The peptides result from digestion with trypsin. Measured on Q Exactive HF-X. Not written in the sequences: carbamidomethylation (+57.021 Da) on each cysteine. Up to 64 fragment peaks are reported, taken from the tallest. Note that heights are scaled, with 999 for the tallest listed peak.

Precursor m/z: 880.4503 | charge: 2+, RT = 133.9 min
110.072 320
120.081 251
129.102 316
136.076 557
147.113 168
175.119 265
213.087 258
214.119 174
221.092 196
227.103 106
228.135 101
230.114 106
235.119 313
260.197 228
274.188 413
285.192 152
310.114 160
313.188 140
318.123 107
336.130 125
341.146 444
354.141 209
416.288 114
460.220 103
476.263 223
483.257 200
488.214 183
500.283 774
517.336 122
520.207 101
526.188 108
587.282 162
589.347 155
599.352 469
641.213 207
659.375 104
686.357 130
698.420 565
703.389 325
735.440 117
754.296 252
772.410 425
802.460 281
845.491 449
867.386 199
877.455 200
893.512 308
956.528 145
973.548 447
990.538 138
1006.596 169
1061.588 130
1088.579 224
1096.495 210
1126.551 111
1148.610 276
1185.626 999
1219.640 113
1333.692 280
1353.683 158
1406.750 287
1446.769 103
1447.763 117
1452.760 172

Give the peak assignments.
110.072 = immonium H, 120.081 = immonium F, 129.102 = y1-18, 147.113 = y1, 230.114 = internal SAA, 260.197 = y2, 310.114 = internal HGD, 336.130 = b3-18, 354.141 = b3, 416.288 = y4, 517.336 = y5, 526.188 = b5, 641.213 = b6, 735.440 = y7, 754.296 = b7, 772.410 = y15^2+, 867.386 = b8, 893.512 = y9, 1006.596 = y10, 1096.495 = b11, 1406.750 = y14

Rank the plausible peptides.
{"DTHGDDLLSAAFTGVLK": "99%"}
Probable co-eluting peptide: YGSETIPHLQINVPDQFVVPEVR (3+, m/z 879.79): 175.119 = y1, 221.092 = b2, 274.188 = y2, 500.283 = y4, 599.352 = y5, 698.420 = y6, 845.491 = y7, 973.548 = y8, 1088.579 = y9, 1126.551 = b10, 1185.626 = y10, 1353.683 = b12